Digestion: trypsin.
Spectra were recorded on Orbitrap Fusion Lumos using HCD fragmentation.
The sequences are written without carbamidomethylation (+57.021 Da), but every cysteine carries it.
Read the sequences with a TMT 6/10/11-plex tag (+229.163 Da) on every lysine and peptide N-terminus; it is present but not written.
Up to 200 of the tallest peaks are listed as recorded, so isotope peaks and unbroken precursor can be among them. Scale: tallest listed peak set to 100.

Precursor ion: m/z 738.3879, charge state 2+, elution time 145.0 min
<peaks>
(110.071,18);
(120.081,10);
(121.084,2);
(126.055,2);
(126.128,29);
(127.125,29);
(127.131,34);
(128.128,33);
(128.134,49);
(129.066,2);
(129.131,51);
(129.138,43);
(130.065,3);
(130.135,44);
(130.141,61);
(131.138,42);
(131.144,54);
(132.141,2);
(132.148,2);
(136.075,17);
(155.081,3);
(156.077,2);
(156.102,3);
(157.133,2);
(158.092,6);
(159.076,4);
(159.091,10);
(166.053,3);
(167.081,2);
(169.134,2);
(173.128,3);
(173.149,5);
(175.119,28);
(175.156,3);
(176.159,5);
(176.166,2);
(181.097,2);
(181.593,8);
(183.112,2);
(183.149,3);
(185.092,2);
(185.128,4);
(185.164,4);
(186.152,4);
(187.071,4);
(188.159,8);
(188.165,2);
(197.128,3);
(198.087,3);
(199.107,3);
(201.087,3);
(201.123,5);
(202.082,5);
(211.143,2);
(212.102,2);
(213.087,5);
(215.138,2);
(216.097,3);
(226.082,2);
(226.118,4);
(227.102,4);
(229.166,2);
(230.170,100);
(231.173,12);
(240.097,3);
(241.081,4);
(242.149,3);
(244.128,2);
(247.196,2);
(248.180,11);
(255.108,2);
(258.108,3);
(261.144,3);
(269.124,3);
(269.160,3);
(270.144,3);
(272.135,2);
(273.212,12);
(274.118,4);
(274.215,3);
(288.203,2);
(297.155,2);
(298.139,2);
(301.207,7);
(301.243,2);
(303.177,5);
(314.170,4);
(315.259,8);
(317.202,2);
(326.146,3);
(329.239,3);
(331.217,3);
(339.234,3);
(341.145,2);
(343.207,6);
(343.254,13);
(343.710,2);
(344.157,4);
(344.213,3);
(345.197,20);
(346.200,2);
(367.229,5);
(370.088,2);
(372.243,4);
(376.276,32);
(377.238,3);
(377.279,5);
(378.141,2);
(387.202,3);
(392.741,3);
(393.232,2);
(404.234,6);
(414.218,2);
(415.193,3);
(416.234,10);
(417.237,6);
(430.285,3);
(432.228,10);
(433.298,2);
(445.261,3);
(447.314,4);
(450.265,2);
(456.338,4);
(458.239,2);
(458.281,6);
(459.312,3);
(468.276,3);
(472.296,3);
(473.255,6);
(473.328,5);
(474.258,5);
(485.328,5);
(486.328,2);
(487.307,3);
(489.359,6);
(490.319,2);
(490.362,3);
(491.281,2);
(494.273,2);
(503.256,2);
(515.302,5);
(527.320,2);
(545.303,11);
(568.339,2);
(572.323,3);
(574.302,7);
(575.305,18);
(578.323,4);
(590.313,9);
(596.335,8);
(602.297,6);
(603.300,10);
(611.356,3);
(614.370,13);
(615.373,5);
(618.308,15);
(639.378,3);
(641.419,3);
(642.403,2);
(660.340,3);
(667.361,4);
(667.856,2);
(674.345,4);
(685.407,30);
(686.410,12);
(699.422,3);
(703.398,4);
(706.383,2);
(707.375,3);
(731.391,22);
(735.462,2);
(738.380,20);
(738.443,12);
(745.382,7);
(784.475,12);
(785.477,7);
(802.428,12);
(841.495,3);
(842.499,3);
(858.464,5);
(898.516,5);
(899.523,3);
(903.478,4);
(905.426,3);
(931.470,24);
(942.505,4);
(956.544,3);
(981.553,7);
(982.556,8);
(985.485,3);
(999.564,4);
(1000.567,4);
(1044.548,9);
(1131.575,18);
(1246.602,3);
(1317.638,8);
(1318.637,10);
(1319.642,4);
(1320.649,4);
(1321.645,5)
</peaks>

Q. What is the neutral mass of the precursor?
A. By the relation M = (m/z − 1.00728) × 2, M is 1474.761 Da.

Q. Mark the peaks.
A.
175.119 → y1 +R
545.303 → y5
674.345 → y6 +E
745.382 → y7 +A
858.464 → y8 +L
1131.575 → y10 +SW
345.197 → b1 +D
432.228 → b2 +S
618.308 → b3 +W
731.391 → b4 +L
802.428 → b5 +A
931.470 → b6 +E
1044.548 → b7 +L
158.092 → y1-17
344.157 → y3-17
415.193 → y4-17
414.218 → b2-18
317.202 → a1
404.234 → a2
590.313 → a3
703.398 → a4
903.478 → a6
240.097 → int(AGE-18)
242.149 → int(LAG)
258.108 → int(AGE)
314.170 → int(LAE)
387.202 → int(SWL)
458.239 → int(SWLA)
159.091 → imm. W
230.170 → whole tag
126.128 → tag reporter
127.125 → tag reporter
127.131 → tag reporter
128.128 → tag reporter
128.134 → tag reporter
129.131 → tag reporter
129.138 → tag reporter
130.135 → tag reporter
130.141 → tag reporter
131.138 → tag reporter
131.144 → tag reporter
132.141 → tag reporter+i
132.148 → tag reporter+i
231.173 → whole tag+i
346.200 → b1+i

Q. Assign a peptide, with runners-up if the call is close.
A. DSWLAELAGER
Conf.: 99%

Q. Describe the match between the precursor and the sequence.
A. The error is -0.4 ppm relative to the theoretical m/z of 738.3882.

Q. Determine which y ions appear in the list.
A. y1, y5, y6, y7, y8 and y10.

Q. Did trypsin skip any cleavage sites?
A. There are none.